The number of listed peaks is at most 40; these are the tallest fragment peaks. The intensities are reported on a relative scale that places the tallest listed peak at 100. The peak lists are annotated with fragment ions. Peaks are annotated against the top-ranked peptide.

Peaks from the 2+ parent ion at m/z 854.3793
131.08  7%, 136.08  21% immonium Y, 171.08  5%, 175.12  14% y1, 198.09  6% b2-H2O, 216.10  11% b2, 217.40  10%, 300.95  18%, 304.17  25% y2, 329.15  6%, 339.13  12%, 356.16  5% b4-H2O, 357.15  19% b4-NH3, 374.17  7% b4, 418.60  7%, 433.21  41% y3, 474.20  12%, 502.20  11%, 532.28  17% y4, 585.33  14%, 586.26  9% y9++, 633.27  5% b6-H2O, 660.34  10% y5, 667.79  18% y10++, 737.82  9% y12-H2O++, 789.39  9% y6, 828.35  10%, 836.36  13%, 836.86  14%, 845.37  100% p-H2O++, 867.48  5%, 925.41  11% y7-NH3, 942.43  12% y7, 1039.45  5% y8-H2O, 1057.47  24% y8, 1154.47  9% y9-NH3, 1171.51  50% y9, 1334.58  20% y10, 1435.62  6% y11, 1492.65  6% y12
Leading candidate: QSGTYNDH(ox)EQVEER (0.90)
Modifications: oxidation on H8; Molecular formula: C68H102N22O30; Error: +18.0 ppm; Intensity explained: 77%; Cleavages seen: 12 of 13; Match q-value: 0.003; Observed mass: 1706.744 Da; Order not fixed by the main ion series: Q1-S2

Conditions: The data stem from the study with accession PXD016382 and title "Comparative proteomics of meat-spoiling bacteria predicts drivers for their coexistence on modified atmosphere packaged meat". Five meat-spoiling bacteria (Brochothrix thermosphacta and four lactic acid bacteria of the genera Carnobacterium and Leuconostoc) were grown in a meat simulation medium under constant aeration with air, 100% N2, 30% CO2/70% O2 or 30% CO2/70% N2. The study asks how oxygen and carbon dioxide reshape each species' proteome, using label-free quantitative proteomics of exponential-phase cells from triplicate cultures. Sample conditions: material: bacterial cells; medium: meat simulation medium; time: exponential growth phase. Peptides were produced with trypsin as the protease. Spectra were recorded on Q Exactive HF-X using HCD fragmentation.